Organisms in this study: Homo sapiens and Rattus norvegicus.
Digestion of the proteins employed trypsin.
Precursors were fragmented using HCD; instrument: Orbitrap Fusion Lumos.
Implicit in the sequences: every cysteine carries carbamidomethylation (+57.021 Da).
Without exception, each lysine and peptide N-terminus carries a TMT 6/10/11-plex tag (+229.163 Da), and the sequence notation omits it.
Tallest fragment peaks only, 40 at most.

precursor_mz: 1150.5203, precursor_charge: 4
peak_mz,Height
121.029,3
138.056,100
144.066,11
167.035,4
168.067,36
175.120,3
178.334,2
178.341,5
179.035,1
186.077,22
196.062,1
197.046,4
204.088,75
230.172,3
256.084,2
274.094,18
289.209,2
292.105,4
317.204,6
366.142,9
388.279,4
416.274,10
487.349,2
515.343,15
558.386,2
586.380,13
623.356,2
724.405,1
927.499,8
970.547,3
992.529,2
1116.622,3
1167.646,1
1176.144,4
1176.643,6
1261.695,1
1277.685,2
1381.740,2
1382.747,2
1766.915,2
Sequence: SVVAPATDGGLN(HexNAc6Hex4NeuAc2)LTSTFLR as its M+2 isotope - probable
Mods: an N-glycan of composition HexNAc6Hex4NeuAc2 on N12
Monoisotopic mass: 4596.0573 Da
Matched intensity: 89%
Bond coverage: 8 of 18
Protein match: Prostaglandin-H2 D-isomerase (PTGDS, P41222)
Taxon: Homo sapiens
Precursor neutral mass: 4598.052 Da (M+2 peak)
Stretches of unproven order: P5-D8, G9-L13, S15-L18
Peak identities:
ion	m/z
y1+	175.120
y5+	623.356
y6+	724.405
b1+	317.204
b2+	416.274
b3+	515.343
b4+	586.380
b8+	970.547
a1+	289.209
a2+	388.279
a3+	487.349
a4+	558.386
HexNAc fragment oxonium	138.056
HexNAc fragment oxonium	144.066
HexNAc-2H2O oxonium	168.067
HexNAc-H2O oxonium	186.077
HexNAc oxonium	204.088
NeuAc-H2O oxonium	274.094
NeuAc oxonium	292.105
HexHexNAc oxonium	366.142
Y1++	1176.144
Y2++	1277.685
intact tag	230.172
Y1++ M+1	1176.643